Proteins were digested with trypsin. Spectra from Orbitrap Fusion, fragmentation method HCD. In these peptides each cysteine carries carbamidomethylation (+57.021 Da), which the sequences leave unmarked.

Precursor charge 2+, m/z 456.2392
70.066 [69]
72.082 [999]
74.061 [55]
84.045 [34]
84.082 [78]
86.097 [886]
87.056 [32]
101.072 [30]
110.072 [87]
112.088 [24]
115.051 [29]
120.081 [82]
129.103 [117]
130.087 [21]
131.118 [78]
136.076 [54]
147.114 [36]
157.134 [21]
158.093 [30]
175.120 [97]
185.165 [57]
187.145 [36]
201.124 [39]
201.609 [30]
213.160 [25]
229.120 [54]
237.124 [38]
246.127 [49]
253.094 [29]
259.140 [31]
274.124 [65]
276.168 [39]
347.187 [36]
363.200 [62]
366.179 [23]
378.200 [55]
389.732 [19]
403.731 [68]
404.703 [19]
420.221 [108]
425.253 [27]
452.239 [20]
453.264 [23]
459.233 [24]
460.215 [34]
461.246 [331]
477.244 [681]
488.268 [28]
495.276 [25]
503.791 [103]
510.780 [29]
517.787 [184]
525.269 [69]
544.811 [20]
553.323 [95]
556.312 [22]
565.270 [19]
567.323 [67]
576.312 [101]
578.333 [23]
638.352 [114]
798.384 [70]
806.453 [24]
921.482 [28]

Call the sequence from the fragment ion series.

For the precursor at m/z 456.2392 in charge state 2+, the neutral mass is 910.464 Da.

y ladder as read from the C-terminus, with water plus a proton (19.018) as the base:
y1 147.114: +128.096 = K
y ion 378.200: +231.086 = a gap that could be A + C(+57.02)
y ion 525.269: +147.069 = F
y ion 638.352: +113.083 = L/I
y ion 798.384: +160.032 = C(+57.02)
From the last y ion to the intact peptide (MH+): 113.09 = L/I

From these steps alone: LCLF{231.086}K. L = Leu or Ile.

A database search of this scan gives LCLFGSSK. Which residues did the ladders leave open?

231.086 = GSS (calculated 231.086)
Its calculated mass is 910.458 Da, and the precursor gives 910.464.

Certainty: 99%
Ion assignments:
- 147.114: y1 +K
- 378.200: y4 +GSS
- 525.269: y5 +F
- 638.352: y6 +L
- 798.384: y7 +C
- 274.124: b2 +LC
- 129.103: y1-H2O
- 130.087: y1-NH3
- 246.127: a2
- 84.082: imm K-NH3
- 86.097: imm L/I
- 120.081: imm F